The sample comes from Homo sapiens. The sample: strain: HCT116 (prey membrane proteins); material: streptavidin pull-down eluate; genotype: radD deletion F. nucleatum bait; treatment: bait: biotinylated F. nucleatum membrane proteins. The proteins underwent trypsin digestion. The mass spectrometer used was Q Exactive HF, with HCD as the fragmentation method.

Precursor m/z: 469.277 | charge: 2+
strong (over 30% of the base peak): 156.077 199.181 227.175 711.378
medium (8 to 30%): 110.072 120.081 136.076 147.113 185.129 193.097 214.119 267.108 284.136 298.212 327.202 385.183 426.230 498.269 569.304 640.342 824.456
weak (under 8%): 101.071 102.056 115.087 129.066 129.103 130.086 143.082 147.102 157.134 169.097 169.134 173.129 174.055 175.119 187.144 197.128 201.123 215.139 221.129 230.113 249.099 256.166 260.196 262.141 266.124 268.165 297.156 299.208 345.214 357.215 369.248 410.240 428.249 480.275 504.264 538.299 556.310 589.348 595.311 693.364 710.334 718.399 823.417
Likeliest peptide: ILAAALTQH [0.99]
Formula: C42H72N12O12
Matched intensity: 70%
Backbone bonds with an ion: 8 of 8
Source protein: Stomatin-like protein 2, mitochondrial (STOML2, Q9UJZ1)
Location: 260-268
Protein's organism: Homo sapiens
Neutral mass: 936.539 Da
What each peak is: 101.071 = Imm-Q; 110.072 = Imm-H; 115.087 = int(AA-CO); 143.082 = int(AA); 156.077 = y1; 157.134 = int(LA-CO); 185.129 = int(LA); 187.144 = int(LT-CO); 197.128 = int(LT-H2O); 199.181 = a2; 214.119 = int(AAA); 215.139 = int(LT); 227.175 = b2; 230.113 = int(TQ); 256.166 = int(LAA); 266.124 = y2-H2O; 267.108 = y2-NH3; 284.136 = y2; 298.212 = b3; 327.202 = int(LAAA); 357.215 = int(AALT); 369.248 = b4; 385.183 = y3; 498.269 = y4; 569.304 = y5; 640.342 = y6; 693.364 = y7-H2O; 711.378 = y7; 824.456 = y8